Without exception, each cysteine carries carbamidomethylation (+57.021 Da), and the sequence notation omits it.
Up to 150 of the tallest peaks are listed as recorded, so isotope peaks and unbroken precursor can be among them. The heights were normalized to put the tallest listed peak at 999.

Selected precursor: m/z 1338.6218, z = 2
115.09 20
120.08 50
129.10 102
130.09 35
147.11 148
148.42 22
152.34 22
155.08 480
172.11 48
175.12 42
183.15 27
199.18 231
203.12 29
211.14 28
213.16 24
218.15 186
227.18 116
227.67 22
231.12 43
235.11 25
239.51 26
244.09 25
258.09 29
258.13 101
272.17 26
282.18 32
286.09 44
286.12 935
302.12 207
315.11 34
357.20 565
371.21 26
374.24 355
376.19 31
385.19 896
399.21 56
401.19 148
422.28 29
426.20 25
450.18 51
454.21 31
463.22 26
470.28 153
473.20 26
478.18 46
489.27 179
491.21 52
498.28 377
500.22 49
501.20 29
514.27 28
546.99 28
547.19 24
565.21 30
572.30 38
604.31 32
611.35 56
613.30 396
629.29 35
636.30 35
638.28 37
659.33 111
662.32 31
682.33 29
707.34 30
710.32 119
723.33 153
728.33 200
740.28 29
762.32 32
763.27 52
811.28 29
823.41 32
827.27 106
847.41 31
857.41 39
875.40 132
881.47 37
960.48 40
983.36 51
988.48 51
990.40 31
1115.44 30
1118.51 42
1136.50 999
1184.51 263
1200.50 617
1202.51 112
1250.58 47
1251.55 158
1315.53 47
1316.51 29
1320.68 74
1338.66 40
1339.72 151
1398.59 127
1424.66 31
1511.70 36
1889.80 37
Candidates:
1) IIPGMVIDDFLFDPCGYSM[Oxidation]N[Deamidated]GVAK: probable
PTMs: oxidation on M19 and deamidation on N20; Explained intensity: 32%; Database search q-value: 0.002; Order taken from the database: P3-V6, I7-F12, P14-Y17, G21-V22
Assignments: 147.11 = y1, 218.15 = y2, 374.24 = y4, 489.27 = y5, 636.30 = y6, 723.33 = y7, 1200.50 = y11, 1315.53 = y12, 227.18 = b2, 611.35 = b6, 129.10 = y1-H2O, 130.09 = y1-NH3, 572.30 = y6-CH4SO, 659.33 = y7-CH4SO, 1136.50 = y11-CH4SO, 1398.59 = y13-CH4SO, 199.18 = a2, 120.08 = immonium F

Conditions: The study covers Spodoptera frugiperda and Trichoplusia ni. Sample conditions: strain: Sf21; material: cells; extract: tryptic peptides, high pH reversed-phase prefractionated; method: MaxQuant Andromeda peak list, HCD FTMS. Proteins were digested with trypsin. The peak lists were processed by MaxQuant, which moves fragments of known charge to their 1+ m/z.